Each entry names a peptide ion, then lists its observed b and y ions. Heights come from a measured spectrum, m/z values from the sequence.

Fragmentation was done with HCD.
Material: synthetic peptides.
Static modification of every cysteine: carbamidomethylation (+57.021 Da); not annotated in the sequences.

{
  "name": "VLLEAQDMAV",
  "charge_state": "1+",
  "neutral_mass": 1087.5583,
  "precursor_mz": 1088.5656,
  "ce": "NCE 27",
  "masses": [213.160, 326.244, 455.286, 526.324, 563.249, 634.286, 654.382, 769.409, 900.450, 971.487],
  "heights": [11, 16, 27, 31, 20, 16, 33, 100, 55, 55],
  "ion": ["b2", "b3", "b4", "b5", "y5", "y6", "b6", "b7", "b8", "b9"]
}

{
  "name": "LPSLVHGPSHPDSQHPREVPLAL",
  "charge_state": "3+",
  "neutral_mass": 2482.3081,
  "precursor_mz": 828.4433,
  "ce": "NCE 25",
  "masses": [132.102, 203.139, 211.144, 298.176, 413.276, 510.329, 647.388, 726.865, 729.889, 890.460, 894.541, 918.971, 987.501, 1025.553, 1036.027, 1037.035, 1137.093, 1141.095, 1246.690],
  "heights": [33, 53, 47, 47, 55, 36, 33, 20, 57, 27, 48, 100, 86, 35, 42, 94, 39, 24, 18],
  "ion": ["y1", "y2", "b2", "b3", "y4", "b5", "b6", "b14^2+", "y13^2+", "y16^2+", "y8", "y17^2+", "y18^2+", "b10", "b19^2+", "y19^2+", "y21^2+", "b21^2+", "y11"]
}

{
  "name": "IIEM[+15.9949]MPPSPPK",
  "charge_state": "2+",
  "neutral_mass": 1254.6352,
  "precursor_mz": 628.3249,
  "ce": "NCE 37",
  "masses": [147.113, 227.175, 244.166, 311.682, 341.218, 356.218, 428.250, 503.253, 525.303, 622.356, 753.396, 900.432, 1029.474, 1142.558],
  "heights": [13, 24, 27, 2, 100, 7, 7, 5, 14, 100, 15, 8, 10, 2],
  "ion": ["y1", "b2", "y2", "y6^2+", "y3", "b3", "y4", "b4", "y5", "y6", "y7", "y8", "y9", "y10"]
}

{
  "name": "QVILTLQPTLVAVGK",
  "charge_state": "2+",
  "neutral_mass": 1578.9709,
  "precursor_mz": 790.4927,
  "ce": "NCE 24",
  "masses": [147.113, 204.134, 228.134, 303.203, 341.218, 374.240, 454.302, 456.779, 473.308, 513.321, 555.350, 563.845, 586.392, 620.387, 668.434, 676.929, 687.440, 726.463, 784.493, 796.493, 893.545, 912.551, 994.593, 1025.635, 1107.677, 1126.683, 1206.746, 1239.767, 1277.783, 1352.851, 1376.851, 1451.920],
  "heights": [2, 20, 45, 7, 44, 15, 20, 1, 5, 1, 16, 3, 2, 4, 12, 6, 2, 1, 100, 13, 1, 51, 1, 41, 1, 56, 2, 40, 1, 29, 2, 1],
  "ion": ["y1", "y2", "b2", "y3", "b3", "y4", "b4", "y9^2+", "y5", "y10^2+", "b5", "y11^2+", "y6", "y12^2+", "b6", "y13^2+", "y7", "y14^2+", "y8", "b7", "b8", "y9", "b9", "y10", "b10", "y11", "b11", "y12", "b12", "y13", "b13", "y14"]
}

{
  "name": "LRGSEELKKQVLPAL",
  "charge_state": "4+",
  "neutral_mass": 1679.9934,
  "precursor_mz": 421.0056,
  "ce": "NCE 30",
  "masses": [132.102, 203.139, 272.148, 300.192, 336.669, 393.211, 414.246, 423.259, 423.582, 457.259, 461.277, 471.277, 493.628, 517.307, 521.306, 543.289, 585.336, 634.870, 640.403, 672.331, 677.901, 691.412, 785.415, 913.510],
  "heights": [100, 11, 3, 3, 8, 4, 22, 7, 4, 1, 13, 3, 12, 13, 4, 23, 11, 16, 2, 68, 8, 35, 16, 7],
  "ion": ["y1", "y2", "b5^2+", "y3", "b6^2+", "b7^2+", "b4", "y11^3+", "b11^3+", "b8^2+", "b12^3+", "y13^3+", "b13^3+", "b14^3+", "b9^2+", "b5", "b10^2+", "b11^2+", "y6", "b6", "y12^2+", "b12^2+", "b7", "b8"]
}

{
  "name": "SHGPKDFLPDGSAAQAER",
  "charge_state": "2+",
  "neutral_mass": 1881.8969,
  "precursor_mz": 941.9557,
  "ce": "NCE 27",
  "masses": [175.119, 225.098, 282.120, 507.267, 574.294, 622.294, 769.363, 789.385, 790.379, 801.400, 829.910, 882.447, 898.440, 1001.465, 1094.526, 1114.549, 1261.617, 1376.644, 1601.792, 1658.813, 1708.792],
  "heights": [17, 21, 14, 10, 8, 19, 16, 52, 19, 11, 81, 45, 15, 100, 35, 22, 23, 16, 8, 11, 7],
  "ion": ["y1", "b2", "b3", "b5", "y5", "b6", "b7", "y8", "b16^2+", "y15^2+", "y16^2+", "b8", "y17^2+", "y10", "b10", "y11", "y12", "y13", "y15", "y16", "b17"]
}

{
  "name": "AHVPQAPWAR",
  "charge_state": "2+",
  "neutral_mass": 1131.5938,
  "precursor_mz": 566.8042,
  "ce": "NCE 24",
  "masses": [175.119, 209.103, 308.172, 413.222, 432.235, 462.756, 529.288, 531.286, 533.283, 600.325, 604.320, 728.384, 825.437, 924.505, 958.489],
  "heights": [1, 40, 74, 3, 1, 4, 2, 3, 1, 1, 1, 1, 100, 17, 1],
  "ion": ["y1", "b2", "b3", "y7^2+", "y3", "y8^2+", "y4", "y9^2+", "b5", "y5", "b6", "y6", "y7", "y8", "b9"]
}

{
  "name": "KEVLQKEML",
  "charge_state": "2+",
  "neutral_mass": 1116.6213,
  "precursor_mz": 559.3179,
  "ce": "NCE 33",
  "masses": [132.102, 258.145, 263.142, 357.213, 392.185, 428.250, 470.297, 520.280, 598.356, 648.339, 726.451, 761.423, 855.493, 860.491, 989.534],
  "heights": [86, 54, 93, 60, 29, 80, 42, 93, 100, 37, 30, 68, 70, 69, 43],
  "ion": ["y1", "b2", "y2", "b3", "y3", "b7^2+", "b4", "y4", "b5", "y5", "b6", "y6", "b7", "y7", "y8"]
}

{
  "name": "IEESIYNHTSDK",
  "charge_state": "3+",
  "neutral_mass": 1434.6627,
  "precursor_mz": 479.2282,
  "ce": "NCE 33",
  "masses": [147.113, 243.134, 262.140, 294.143, 349.172, 351.164, 372.177, 432.696, 450.219, 459.209, 489.238, 532.754, 587.278, 597.275, 661.797, 701.321, 864.385, 977.469, 1064.501],
  "heights": [48, 64, 17, 7, 26, 6, 4, 34, 44, 3, 25, 34, 48, 19, 18, 49, 100, 19, 27],
  "ion": ["y1", "b2", "y2", "y5^2+", "y3", "y6^2+", "b3", "y7^2+", "y4", "b4", "y8^2+", "y9^2+", "y5", "y10^2+", "y11^2+", "y6", "y7", "y8", "y9"]
}

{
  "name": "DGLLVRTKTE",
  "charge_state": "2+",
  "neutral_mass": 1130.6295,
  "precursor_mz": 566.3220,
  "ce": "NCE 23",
  "masses": [148.060, 173.056, 249.108, 286.140, 367.214, 377.203, 399.224, 423.756, 442.272, 478.251, 480.298, 492.795, 498.292, 508.809, 634.352, 654.393, 733.420, 755.441, 846.504, 883.536],
  "heights": [39, 3, 55, 54, 1, 3, 21, 29, 6, 7, 16, 72, 13, 100, 19, 5, 25, 3, 20, 29],
  "ion": ["y1", "b2", "y2", "b3", "y6^2+", "y3", "b4", "y7^2+", "b8^2+", "y4", "y8^2+", "b9^2+", "b5", "y9^2+", "y5", "b6", "y6", "b7", "y7", "b8"]
}

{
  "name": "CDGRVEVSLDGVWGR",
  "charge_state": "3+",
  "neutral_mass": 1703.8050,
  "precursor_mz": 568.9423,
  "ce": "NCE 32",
  "masses": [175.119, 232.140, 259.148, 359.153, 408.687, 418.220, 452.203, 517.288, 574.310, 689.337, 715.381, 717.298, 772.894, 802.421, 816.367, 889.453, 903.399, 1188.531],
  "heights": [43, 6, 4, 19, 7, 52, 17, 9, 93, 100, 20, 47, 16, 20, 21, 27, 35, 14],
  "ion": ["y1", "y2", "y4^2+", "b6^2+", "b7^2+", "y3", "b8^2+", "y4", "y5", "y6", "y13^2+", "b6", "y14^2+", "y7", "b7", "y8", "b8", "b11"]
}

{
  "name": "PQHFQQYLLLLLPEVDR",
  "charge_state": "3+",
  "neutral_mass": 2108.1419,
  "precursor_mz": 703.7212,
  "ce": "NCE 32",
  "masses": [175.119, 226.119, 290.146, 308.158, 319.656, 363.178, 364.701, 383.685, 389.214, 465.217, 510.246, 518.257, 521.759, 578.301, 615.310, 634.843, 638.305, 691.385, 728.394, 766.363, 841.478, 929.426, 954.562, 1042.510, 1067.646, 1155.595, 1268.679, 1381.763],
  "heights": [14, 3, 1, 18, 1, 3, 4, 10, 7, 31, 2, 4, 52, 45, 100, 13, 5, 2, 34, 9, 30, 10, 16, 14, 9, 13, 5, 2],
  "ion": ["y1", "b2", "y2", "y5^2+", "b5^2+", "b3", "y6^2+", "b6^2+", "y3", "b7^2+", "b4", "y4", "b8^2+", "b9^2+", "y5", "b10^2+", "b5", "b11^2+", "y6", "b6", "y7", "b7", "y8", "b8", "y9", "b9", "b10", "b11"]
}

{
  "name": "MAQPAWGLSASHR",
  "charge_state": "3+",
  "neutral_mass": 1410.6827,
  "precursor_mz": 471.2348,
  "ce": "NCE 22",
  "masses": [175.119, 203.085, 235.627, 279.143, 312.178, 331.143, 335.685, 364.196, 399.210, 457.236, 470.247, 492.754, 499.233, 541.281, 557.279, 605.310, 640.828, 670.363, 685.313, 727.385, 742.334, 855.418, 913.464, 984.501, 1081.554],
  "heights": [1, 11, 1, 4, 1, 12, 2, 5, 4, 6, 5, 4, 2, 100, 14, 17, 23, 2, 1, 6, 6, 1, 4, 1, 2],
  "ion": ["y1", "b2", "y4^2+", "y5^2+", "y2", "b3", "y6^2+", "y7^2+", "y3", "y8^2+", "y4", "y9^2+", "b5", "y10^2+", "y5", "y11^2+", "y12^2+", "y6", "b6", "y7", "b7", "b8", "y8", "y9", "y10"]
}

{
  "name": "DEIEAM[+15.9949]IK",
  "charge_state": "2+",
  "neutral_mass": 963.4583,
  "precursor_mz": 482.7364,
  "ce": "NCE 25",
  "masses": [147.113, 245.077, 260.197, 358.161, 360.702, 407.232, 425.223, 478.269, 487.203, 558.241, 607.312, 705.276, 720.396],
  "heights": [3, 100, 4, 12, 27, 5, 1, 31, 3, 1, 94, 1, 95],
  "ion": ["y1", "b2", "y2", "b3", "y6^2+", "y3", "y7^2+", "y4", "b4", "b5", "y5", "b6", "y6"]
}